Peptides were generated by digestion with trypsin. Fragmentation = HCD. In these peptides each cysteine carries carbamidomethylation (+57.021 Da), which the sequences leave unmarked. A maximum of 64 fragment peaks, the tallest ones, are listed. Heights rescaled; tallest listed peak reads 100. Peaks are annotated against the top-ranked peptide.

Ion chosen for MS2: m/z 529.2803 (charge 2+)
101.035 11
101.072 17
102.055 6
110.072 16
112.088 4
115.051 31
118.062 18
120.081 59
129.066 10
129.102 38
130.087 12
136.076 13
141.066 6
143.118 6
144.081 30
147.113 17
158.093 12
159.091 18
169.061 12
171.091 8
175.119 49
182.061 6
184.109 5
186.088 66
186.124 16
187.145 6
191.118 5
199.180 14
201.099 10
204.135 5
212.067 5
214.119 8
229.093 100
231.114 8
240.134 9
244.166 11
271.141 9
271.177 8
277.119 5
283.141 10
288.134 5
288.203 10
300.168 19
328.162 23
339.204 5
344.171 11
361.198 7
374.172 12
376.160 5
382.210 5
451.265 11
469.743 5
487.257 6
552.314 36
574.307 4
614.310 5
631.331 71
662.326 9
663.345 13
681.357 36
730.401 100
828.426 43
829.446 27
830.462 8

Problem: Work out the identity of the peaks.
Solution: y1 (175.119), y2 (361.198), y4 (574.307), y5 (631.331), y6 (730.401), b1 (115.051), b2 (229.093), b3 (328.162), y1-NH3 (158.093), y2-NH3 (344.171), y5-NH3 (614.310), b2-NH3 (212.067), a2 (201.099), a3 (300.168), int VGN (271.141), R-NH3 immonium (112.088), W immonium (159.091)

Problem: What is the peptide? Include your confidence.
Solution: [+43.0058]-ANVVGNVWR
Confidence: confident

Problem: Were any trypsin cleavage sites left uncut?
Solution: No site was missed.